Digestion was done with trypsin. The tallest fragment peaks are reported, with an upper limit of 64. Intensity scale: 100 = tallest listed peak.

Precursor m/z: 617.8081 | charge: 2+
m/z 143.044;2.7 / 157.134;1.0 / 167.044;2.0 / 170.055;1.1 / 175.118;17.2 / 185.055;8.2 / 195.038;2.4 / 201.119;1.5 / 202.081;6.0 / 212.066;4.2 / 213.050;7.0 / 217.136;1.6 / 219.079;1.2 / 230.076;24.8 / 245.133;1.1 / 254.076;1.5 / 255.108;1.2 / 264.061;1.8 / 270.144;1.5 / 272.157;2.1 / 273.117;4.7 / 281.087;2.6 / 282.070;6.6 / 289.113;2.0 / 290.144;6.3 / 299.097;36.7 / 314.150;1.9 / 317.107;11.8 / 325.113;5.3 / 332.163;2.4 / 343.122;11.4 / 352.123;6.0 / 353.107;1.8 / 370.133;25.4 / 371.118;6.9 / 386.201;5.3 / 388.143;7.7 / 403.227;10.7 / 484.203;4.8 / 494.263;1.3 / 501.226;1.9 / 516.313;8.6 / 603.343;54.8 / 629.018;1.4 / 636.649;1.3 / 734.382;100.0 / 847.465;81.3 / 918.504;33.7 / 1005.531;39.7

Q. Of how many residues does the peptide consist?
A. 11 residues long.

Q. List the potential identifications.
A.
#1 DNSALMSILDR, probability 99%

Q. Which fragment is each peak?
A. 734.382 y(6) | 847.465 y(7) | 603.343 y(5) | 1005.531 y(9) | 299.097 b(3)-H2O | 918.504 y(8) | 370.133 b(4)-H2O | 230.076 b(2) | 175.118 y(1) | 317.107 b(3) | 403.227 y(3) | 516.313 y(4) | 388.143 b(4) | 213.050 b(2)-NH3 | 371.118 b(4)-NH3 | 290.144 y(2) | 202.081 a(2) | 386.201 y(3)-NH3 | 484.203 b(5)-NH3 | 273.117 y(2)-NH3 | 212.066 b(2)-H2O | 332.163 LMS internal | 272.157 SAL internal | 289.113 a(3) | 314.150 LMS-H2O internal | 501.226 b(5) | 494.263 y(9)-H2O++ | 219.079 MS internal

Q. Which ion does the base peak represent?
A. Peak m/z 734.382 -> y(6): the last 6 residues (MSILDR), charge 1+.

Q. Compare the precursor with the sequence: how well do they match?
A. The deviation from the calculated m/z of 617.8084 is -0.6 ppm.

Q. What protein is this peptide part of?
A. Vacuolar-sorting protein BRO1 (BRO1, F4HXZ1), residues 527 to 537.

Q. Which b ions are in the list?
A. b2, b3, b4 and b5.